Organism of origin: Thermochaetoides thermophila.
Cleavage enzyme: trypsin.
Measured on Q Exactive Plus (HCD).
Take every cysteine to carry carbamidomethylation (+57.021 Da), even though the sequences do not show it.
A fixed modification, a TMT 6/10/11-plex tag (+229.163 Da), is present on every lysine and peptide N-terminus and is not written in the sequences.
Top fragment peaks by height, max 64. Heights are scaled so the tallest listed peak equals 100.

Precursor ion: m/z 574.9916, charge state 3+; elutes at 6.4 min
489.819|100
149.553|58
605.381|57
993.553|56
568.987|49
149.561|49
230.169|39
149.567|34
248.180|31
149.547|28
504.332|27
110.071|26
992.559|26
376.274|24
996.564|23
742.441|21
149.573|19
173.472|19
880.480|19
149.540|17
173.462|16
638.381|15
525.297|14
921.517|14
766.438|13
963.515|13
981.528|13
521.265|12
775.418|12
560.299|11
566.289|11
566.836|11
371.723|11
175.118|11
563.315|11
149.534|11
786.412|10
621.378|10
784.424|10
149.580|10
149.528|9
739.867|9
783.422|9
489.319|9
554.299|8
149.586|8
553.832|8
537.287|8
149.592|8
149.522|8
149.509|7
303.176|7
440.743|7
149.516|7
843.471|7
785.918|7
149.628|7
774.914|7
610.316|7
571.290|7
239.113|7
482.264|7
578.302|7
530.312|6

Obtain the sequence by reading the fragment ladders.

The precursor at m/z 574.9916 with charge 3+ has a neutral mass of 1721.953 Da.

We read the y series from the C-terminus, starting from water plus a proton (19.018):
y1 376.274: +357.256 = K(+229.16)
y2 504.332: +128.058 = Q
y3 605.381: +101.049 = T
y4 742.441: +137.060 = H
MH+ minus the last y ion: 980.52 = an unread stretch

Here is the b series, read from the N-terminus and starting from a proton (1.007):
b ion 525.297: +524.290 = an unread stretch
b ion 638.381: +113.084 = L/I
b ion 766.438: +128.057 = Q
b ion 880.480: +114.042 = N
b ion 981.528: +101.048 = T

So far the sequence reads <524.290>LQNTHTQK, with masses in place of the unread parts. Read L as L or I.

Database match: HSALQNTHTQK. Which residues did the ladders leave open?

524.290: [TMT6plex]-HSA, 524.291 by calculation
Its calculated mass is 1721.958 Da, and the precursor gives 1721.953.

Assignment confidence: 0.99
Peak labels: 605.381 [y3]; 568.987 [p-18^3]; 230.169 [tag ion]; 504.332 [y2]; 110.071 [imm H]; 376.274 [y1]; 742.441 [y4]; 880.480 [b6]; 638.381 [b4]; 525.297 [b3]; 766.438 [b5]; 963.515 [b7-18]; 981.528 [b7]; 371.723 [y4^2]; 440.743 [b6^2]; 610.316 [b9^2]; 482.264 [b7-18^2]